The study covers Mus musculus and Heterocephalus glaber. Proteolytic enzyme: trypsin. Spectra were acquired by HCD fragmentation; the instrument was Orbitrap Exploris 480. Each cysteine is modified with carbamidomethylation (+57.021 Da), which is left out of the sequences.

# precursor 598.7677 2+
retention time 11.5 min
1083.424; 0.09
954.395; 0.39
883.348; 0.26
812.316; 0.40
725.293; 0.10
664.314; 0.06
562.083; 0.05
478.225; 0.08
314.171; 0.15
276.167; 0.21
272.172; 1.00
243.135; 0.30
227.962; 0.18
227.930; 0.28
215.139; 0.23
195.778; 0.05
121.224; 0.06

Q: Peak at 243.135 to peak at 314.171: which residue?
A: It works out to 71.036, which fits alanine (A) (residue mass 71.037).

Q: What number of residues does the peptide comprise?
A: 11 residues in total.

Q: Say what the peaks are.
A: 276.167: y2 +TR, 478.225: y4 +SD, 725.293: y6 +CS, 812.316: y7 +S, 883.348: y8 +A, 954.395: y9 +A, 1083.424: y10 +E, 243.135: b2 +LE, 314.171: b3 +A, 215.139: a2

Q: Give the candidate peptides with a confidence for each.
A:
1. LEAASCSSDTR 99%

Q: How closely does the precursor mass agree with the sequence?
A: The mass error is +5.8 ppm, as the calculated m/z is 598.7642.